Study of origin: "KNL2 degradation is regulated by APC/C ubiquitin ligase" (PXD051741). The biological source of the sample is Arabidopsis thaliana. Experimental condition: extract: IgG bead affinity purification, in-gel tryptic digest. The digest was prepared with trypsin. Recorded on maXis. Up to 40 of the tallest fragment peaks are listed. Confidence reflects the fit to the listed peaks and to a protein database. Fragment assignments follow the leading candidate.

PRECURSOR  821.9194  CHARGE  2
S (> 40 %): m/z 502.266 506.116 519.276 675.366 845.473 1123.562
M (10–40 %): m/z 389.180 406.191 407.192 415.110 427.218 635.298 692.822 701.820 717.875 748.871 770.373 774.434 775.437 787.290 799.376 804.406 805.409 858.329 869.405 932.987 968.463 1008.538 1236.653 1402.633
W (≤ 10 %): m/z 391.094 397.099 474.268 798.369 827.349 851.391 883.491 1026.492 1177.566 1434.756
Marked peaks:
406.191  y4+
519.276  y5+ +L
675.366  y7+ +GV
774.434  y8+ +V
845.473  y9+ +A
1008.538  y10+ +Y
1123.562  y11+ +D
1236.653  y12+ +L
1434.756  y14+ +PT
717.875  y14++
407.192  b4+
635.298  b6+ +LD
798.369  b7+ +Y
869.405  b8+ +A
968.463  b9+ +V
389.180  b4-H2O+
502.266  b5-H2O+
851.391  b8-H2O+
770.373  a7+
427.218  internal PTLD
Putative peptide: [Gln->pyro-Glu]-QPPTLDYAVGVLSGDK
P(correct): 0.99
Close rivals: none in contention
Modified residues: cyclisation to pyroglutamate on the N-terminus
Elemental formula: C74H115N17O25
Precursor mass error: -0.5 ppm
Backbone bonds with an ion: 9 of 15
Order not fixed by the main ion series: Q1-P2, P3-T4, G10-V11, S13-K16